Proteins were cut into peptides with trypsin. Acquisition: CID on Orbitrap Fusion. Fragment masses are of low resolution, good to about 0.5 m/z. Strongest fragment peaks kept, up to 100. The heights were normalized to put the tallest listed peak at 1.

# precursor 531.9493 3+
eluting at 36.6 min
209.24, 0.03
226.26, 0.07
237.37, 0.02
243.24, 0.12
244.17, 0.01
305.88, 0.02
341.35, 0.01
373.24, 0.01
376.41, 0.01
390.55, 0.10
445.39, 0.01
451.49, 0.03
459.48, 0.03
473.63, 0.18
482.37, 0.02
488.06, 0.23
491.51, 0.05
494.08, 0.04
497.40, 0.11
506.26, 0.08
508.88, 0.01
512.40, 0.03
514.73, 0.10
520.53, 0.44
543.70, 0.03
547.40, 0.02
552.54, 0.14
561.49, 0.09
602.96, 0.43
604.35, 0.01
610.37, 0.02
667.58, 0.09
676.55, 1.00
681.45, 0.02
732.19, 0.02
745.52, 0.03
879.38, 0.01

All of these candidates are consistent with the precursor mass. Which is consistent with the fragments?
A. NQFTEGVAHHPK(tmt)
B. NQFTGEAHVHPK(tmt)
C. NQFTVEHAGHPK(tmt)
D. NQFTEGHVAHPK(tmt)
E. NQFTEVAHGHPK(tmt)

Choice D, NQFTEGHVAHPK(tmt). Matched b and y ions per candidate: 14 for A, 13 for B, 13 for C, 16 for D and 14 for E.

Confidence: firm
Peak identities: 676.55 -> y(10) 2+, 602.96 -> y(9) 2+, 488.06 -> y(7) 2+, 473.63 -> y(2), 552.54 -> y(8) 2+ or b(10)-H2O 2+, 243.24 -> b(2), 390.55 -> b(3), 561.49 -> b(10) 2+, 667.58 -> y(10)-H2O 2+, 226.26 -> b(2)-NH3, 491.51 -> b(4), 543.70 -> y(8)-H2O 2+, 459.48 -> y(6) 2+, 237.37 -> y(2) 2+